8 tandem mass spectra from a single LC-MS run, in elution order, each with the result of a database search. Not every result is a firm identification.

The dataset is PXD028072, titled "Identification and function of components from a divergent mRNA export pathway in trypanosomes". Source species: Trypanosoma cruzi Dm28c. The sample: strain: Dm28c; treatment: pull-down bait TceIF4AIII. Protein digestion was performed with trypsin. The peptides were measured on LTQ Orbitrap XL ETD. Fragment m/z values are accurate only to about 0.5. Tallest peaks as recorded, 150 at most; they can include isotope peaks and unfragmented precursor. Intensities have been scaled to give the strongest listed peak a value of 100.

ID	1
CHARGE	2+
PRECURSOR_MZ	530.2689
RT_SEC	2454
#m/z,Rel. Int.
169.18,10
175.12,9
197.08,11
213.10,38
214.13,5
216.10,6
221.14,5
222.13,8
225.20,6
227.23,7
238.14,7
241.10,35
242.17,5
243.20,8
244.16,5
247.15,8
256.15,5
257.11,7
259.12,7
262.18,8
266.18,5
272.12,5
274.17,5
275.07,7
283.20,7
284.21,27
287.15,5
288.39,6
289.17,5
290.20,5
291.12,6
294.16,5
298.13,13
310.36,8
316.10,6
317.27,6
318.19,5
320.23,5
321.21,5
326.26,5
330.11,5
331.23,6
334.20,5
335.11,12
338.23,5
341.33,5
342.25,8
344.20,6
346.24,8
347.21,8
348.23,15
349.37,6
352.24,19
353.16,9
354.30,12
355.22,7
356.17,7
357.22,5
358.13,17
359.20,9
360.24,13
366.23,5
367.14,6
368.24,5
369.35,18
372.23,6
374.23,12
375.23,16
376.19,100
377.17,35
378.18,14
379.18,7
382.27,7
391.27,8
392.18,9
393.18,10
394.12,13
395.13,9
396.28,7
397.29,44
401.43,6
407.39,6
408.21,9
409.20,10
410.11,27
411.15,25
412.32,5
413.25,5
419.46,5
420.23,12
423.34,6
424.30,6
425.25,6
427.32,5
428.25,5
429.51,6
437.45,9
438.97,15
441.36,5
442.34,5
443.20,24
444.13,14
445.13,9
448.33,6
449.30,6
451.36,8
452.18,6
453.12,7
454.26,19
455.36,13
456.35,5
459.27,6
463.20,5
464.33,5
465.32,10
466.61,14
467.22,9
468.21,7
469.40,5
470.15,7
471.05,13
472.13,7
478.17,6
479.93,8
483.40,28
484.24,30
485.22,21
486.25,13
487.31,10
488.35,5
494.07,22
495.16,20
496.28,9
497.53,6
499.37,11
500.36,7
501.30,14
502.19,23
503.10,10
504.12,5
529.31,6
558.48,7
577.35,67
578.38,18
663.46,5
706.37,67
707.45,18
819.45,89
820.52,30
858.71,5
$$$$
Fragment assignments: no ion series assigned
Suggested sequence: no peptide assigned

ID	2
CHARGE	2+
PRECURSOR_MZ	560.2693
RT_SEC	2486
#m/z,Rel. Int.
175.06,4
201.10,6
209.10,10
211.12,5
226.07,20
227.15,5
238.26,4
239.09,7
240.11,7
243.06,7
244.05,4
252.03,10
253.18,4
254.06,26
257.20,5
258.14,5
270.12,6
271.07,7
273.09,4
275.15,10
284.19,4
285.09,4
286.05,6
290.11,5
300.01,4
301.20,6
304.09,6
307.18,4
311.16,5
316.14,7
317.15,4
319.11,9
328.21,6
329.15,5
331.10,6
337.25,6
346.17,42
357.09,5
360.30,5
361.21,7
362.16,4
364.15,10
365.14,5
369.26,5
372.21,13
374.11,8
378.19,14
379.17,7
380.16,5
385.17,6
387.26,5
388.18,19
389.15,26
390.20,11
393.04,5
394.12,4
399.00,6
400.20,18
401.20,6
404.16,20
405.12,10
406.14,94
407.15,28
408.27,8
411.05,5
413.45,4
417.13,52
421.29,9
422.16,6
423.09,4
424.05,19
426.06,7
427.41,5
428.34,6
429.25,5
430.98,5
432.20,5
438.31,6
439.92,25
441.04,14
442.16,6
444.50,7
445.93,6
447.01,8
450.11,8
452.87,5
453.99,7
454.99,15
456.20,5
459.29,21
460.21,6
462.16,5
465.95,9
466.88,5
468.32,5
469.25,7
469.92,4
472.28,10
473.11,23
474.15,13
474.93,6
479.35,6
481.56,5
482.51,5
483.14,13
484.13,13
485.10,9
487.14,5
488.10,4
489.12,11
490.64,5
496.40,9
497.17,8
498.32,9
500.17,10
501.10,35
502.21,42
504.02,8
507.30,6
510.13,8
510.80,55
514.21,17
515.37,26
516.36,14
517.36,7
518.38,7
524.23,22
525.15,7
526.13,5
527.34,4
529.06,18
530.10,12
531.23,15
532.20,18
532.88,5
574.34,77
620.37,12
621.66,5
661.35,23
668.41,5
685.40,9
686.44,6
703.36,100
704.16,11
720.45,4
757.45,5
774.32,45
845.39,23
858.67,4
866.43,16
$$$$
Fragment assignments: no ion series assigned
Suggested sequence: unassigned

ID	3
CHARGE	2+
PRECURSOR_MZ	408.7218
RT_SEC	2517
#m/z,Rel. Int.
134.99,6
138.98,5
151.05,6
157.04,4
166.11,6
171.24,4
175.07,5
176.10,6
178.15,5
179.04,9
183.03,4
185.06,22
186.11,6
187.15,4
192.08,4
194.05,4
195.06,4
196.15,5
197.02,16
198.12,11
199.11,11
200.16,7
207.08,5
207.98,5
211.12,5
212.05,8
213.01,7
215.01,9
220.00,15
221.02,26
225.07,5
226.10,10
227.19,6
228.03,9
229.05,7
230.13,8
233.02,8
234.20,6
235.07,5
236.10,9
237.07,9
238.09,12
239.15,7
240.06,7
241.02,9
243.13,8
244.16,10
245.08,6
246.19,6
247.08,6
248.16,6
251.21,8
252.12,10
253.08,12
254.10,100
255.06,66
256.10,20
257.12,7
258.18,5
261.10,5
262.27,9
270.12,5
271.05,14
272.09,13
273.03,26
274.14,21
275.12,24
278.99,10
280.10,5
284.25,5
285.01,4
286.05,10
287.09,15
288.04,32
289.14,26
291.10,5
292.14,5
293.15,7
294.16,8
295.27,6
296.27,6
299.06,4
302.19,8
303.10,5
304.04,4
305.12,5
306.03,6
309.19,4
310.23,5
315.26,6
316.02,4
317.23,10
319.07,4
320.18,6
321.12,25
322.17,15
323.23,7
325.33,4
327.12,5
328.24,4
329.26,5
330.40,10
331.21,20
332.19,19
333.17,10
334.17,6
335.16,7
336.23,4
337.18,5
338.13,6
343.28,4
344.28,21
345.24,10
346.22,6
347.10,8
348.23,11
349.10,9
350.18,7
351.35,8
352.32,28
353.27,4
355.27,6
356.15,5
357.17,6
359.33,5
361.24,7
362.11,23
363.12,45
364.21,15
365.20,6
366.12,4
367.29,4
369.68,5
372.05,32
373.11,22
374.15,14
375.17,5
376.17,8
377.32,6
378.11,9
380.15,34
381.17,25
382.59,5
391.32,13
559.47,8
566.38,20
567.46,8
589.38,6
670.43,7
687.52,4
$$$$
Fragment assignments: no ion series assigned
Suggested sequence: no peptide assigned

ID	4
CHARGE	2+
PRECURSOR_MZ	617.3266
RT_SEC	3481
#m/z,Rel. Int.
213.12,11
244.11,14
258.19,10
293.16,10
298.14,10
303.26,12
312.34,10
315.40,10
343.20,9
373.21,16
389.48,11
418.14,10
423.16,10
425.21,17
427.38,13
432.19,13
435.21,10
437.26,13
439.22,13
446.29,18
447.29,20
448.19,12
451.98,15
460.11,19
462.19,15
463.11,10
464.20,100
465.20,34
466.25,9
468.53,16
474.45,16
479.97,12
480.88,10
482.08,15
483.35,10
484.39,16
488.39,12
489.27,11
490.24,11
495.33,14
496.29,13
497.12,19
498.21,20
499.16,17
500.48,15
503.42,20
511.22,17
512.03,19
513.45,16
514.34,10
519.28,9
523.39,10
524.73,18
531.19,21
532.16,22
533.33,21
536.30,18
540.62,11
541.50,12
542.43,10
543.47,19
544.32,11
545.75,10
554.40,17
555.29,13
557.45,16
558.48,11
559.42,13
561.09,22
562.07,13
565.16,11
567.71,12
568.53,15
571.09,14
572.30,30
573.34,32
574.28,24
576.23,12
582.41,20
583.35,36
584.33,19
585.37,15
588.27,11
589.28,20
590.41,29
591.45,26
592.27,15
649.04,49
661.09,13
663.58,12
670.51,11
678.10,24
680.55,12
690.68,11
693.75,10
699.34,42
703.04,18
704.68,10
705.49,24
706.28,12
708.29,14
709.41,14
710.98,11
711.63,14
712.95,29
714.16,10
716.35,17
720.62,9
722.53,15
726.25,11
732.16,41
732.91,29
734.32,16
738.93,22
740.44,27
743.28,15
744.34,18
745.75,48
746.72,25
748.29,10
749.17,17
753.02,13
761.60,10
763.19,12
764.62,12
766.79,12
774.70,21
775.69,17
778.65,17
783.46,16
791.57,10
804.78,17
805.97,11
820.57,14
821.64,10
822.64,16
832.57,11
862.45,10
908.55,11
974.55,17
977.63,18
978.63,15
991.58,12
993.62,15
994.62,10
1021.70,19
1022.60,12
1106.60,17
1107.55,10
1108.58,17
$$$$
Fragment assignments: no ion series assigned
Suggested sequence: unknown

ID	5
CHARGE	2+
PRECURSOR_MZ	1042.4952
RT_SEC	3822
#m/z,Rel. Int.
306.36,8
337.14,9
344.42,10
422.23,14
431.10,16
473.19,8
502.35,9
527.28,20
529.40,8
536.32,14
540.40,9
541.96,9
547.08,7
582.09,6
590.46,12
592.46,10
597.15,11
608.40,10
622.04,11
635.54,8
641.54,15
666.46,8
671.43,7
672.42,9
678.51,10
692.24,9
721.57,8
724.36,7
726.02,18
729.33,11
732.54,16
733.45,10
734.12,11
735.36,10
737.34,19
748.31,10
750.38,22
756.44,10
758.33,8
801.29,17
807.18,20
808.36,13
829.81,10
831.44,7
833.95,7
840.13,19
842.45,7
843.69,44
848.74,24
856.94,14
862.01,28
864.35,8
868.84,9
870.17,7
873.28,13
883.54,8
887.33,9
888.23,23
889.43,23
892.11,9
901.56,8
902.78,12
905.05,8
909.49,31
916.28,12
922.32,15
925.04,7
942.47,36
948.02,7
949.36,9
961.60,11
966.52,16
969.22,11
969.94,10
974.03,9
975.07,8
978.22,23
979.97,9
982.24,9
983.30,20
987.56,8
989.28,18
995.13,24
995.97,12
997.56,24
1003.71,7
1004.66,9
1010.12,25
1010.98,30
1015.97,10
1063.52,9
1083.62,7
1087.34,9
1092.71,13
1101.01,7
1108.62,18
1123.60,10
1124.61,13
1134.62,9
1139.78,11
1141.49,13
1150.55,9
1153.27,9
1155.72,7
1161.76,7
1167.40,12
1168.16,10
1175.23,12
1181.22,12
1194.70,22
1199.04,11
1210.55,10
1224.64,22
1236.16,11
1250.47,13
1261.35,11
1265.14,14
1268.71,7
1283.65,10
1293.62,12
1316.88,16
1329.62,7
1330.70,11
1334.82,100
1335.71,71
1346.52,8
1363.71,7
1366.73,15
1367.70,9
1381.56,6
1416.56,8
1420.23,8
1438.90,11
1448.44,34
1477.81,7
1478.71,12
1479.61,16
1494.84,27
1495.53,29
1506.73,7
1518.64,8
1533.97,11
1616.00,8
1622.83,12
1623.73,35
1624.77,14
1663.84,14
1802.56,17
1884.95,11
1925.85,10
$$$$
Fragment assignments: b5 = 590.46, y6 = 737.34, b6 = 750.38, y8 = 909.49, y16^2+ = 942.47, b8 = 961.60, y10 = 1123.60, b12-H2O = 1329.62, b12-NH3 = 1330.70, y12 = 1334.82, y12 M+1 = 1335.71, y13-NH3 = 1477.81, b13 = 1478.71, y13 = 1494.84, y14 = 1623.73, y14 M+1 = 1624.77
Suggested sequence: VTFIEC[Carbamidomethyl]PNTLTAMC[Carbamidomethyl]DIAK
Assignment confidence: 0.99
Alternatives: n/a
Mass error: -1.4 ppm

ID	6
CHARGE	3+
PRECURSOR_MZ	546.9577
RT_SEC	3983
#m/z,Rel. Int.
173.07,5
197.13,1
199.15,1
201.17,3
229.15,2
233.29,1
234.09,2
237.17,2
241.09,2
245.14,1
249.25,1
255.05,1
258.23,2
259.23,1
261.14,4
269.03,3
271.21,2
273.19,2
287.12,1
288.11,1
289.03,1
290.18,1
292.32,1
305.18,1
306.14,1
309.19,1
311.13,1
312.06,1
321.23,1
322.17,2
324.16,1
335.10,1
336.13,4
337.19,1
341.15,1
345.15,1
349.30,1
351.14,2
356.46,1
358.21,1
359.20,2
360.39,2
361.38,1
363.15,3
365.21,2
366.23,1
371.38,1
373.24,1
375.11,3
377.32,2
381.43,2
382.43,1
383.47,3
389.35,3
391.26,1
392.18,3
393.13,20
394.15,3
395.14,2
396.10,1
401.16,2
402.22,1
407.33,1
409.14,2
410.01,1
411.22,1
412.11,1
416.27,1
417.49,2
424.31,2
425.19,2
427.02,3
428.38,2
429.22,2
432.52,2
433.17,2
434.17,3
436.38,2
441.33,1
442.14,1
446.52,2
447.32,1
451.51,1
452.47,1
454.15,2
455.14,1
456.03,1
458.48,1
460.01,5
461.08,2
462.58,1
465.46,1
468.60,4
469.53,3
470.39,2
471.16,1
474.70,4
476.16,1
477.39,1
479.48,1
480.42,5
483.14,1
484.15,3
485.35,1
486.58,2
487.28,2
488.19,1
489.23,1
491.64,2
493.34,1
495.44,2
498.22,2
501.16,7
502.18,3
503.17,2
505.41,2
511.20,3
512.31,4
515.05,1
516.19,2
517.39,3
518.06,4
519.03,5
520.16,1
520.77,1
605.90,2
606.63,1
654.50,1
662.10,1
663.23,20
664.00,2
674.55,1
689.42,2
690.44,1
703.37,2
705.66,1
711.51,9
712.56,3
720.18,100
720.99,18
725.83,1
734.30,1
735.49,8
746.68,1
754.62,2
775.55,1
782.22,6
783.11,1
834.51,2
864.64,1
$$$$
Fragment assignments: no ion series assigned
Suggested sequence: unidentified

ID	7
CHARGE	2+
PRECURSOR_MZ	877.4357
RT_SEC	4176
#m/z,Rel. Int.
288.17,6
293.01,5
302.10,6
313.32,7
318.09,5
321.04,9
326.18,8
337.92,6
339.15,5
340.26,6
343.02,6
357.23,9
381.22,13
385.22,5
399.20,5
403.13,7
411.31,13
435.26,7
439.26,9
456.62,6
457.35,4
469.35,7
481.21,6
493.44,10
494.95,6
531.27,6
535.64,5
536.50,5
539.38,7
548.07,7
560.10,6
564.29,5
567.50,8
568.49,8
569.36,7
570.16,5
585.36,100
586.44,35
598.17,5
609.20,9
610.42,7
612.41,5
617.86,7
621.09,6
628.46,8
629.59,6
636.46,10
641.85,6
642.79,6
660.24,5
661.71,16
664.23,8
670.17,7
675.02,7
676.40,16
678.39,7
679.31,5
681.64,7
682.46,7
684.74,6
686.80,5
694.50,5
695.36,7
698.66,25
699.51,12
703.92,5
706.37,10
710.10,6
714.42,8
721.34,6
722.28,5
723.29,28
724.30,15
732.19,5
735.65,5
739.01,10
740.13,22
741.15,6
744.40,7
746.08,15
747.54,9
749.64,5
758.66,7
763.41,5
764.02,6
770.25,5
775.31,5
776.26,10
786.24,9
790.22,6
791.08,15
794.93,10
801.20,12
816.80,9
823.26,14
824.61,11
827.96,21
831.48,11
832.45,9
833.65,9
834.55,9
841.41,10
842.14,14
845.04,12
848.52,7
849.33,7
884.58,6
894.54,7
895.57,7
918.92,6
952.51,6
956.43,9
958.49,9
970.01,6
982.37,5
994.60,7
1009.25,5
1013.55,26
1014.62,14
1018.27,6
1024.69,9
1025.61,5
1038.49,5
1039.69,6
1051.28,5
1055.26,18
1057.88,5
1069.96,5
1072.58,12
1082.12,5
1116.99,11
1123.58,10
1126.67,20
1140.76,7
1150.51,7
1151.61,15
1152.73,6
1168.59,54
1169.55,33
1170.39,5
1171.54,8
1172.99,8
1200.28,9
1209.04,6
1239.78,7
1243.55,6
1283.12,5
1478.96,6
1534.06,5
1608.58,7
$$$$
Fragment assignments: no ion series assigned
Suggested sequence: unknown

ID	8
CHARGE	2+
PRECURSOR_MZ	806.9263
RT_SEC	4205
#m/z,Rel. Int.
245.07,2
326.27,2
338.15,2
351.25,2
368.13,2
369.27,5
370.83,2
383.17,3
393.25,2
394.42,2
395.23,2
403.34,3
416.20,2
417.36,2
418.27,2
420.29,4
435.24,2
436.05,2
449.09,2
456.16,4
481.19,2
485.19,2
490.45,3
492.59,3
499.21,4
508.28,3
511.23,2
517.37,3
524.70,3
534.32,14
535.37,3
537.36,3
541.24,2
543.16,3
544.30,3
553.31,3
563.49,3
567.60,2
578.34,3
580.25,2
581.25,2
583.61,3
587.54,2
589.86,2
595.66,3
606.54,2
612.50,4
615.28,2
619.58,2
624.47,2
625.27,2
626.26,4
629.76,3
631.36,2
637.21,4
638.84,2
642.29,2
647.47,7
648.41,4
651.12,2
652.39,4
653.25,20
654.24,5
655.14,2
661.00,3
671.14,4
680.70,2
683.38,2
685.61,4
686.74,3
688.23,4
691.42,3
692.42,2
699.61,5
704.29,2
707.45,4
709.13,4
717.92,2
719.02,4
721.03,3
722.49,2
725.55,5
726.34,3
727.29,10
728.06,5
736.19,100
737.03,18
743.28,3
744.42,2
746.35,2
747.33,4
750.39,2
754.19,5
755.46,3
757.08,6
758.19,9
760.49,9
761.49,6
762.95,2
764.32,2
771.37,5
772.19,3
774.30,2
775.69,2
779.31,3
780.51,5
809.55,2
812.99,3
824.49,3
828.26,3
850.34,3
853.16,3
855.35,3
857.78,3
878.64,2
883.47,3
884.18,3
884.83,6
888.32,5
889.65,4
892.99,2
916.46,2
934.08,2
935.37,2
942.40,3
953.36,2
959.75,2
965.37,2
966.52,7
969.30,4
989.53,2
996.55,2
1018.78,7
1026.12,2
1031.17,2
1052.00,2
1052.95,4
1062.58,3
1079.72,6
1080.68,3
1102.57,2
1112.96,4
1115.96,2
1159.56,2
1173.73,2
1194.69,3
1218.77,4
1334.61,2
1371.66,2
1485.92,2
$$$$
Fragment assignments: no ion series assigned
Suggested sequence: no peptide assigned